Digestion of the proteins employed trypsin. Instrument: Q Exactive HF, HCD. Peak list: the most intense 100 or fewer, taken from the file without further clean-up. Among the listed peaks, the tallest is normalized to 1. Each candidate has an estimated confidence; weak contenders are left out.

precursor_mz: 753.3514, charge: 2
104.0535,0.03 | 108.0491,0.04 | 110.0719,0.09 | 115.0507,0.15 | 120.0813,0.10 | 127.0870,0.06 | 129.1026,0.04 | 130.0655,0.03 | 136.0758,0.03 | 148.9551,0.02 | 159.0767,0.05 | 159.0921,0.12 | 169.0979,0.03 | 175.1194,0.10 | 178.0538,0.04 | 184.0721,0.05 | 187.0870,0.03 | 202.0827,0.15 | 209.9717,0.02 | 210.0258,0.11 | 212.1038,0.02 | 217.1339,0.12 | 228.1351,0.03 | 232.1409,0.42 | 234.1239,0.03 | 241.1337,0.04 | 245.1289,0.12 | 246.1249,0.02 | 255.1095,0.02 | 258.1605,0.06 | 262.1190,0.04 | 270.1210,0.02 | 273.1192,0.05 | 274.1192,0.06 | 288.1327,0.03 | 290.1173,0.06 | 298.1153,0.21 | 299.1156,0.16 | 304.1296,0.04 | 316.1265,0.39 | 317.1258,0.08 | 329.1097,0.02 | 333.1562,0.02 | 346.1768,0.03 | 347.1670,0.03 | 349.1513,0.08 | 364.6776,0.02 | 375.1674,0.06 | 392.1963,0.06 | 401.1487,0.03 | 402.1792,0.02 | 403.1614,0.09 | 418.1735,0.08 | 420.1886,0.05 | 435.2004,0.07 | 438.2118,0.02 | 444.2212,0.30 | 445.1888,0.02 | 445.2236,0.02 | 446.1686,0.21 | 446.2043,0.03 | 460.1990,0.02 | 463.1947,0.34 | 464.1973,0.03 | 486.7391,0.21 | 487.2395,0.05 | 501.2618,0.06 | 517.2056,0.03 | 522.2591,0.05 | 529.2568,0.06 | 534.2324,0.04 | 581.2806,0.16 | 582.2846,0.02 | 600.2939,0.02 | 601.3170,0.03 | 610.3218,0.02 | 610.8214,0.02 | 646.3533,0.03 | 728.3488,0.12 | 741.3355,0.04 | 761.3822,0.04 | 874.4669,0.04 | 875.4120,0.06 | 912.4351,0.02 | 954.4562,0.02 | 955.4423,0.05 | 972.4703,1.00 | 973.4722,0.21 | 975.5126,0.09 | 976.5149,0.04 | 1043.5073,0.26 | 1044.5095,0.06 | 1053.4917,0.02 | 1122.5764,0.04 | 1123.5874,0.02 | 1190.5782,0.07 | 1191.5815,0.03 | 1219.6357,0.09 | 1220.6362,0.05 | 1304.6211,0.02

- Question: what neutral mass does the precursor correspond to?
  1504.688 Da. Working: subtract the proton mass 1.00728 from the m/z, then multiply by 2.

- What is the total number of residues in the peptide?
  Length: 13 residues.

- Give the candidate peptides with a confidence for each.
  {"(carb)-ASNFAPFFHPDGR": "fairly confident, 85%", "anything else": "doubtful, 15%"}

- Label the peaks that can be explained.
  110.0719 [imm(H)], 115.0507 [b1], 120.0813 [imm(F)], 169.0979 [internal AP], 175.1194 [y1], 184.0721 [b2-H2O], 202.0827 [b2], 217.1339 [internal PF-CO], 232.1409 [y2], 234.1239 [internal NF-CO], 245.1289 [internal PF], 262.1190 [internal NF], 288.1327 [a3], 298.1153 [b3-H2O], 316.1265 [b3], 333.1562 [internal NFA], 347.1670 [y3], 349.1513 [internal SNF], 364.6776 [y6++], 392.1963 [internal PFF], 420.1886 [internal SNFA], 435.2004 [a4], 438.2118 [y7++], 444.2212 [y4], 445.1888 [b4-H2O], 445.2236 [y4 M+1], 446.1686 [b4-NH3], 463.1947 [b4], 464.1973 [b4 M+1], 486.7391 [y8++], 487.2395 [y8++ M+1], 517.2056 [b5-NH3], 522.2591 [y9++], 529.2568 [internal PFFH], 534.2324 [b5], 581.2806 [y5], 582.2846 [y5 M+1], 728.3488 [y6], 741.3355 [internal PFFHPD], 875.4120 [y7], 954.4562 [y8-H2O], 955.4423 [y8-NH3], 972.4703 [y8], 973.4722 [y8 M+1], 1043.5073 [y9], 1044.5095 [y9 M+1], 1190.5782 [y10], 1191.5815 [y10 M+1], 1304.6211 [y11]

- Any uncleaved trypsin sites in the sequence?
  No missed sites.

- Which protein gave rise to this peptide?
  TolB protein (NITINOP_1163, A0A0S4KSI6), residues 291 to 303.

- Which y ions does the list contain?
  y1, y2, y3, y4, y5, y6, y7, y8, y9, y10 and y11.

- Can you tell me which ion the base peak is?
  Peak at m/z 972.4703, assigned y8: the last 8 residues (PFFHPDGR), charge 1+.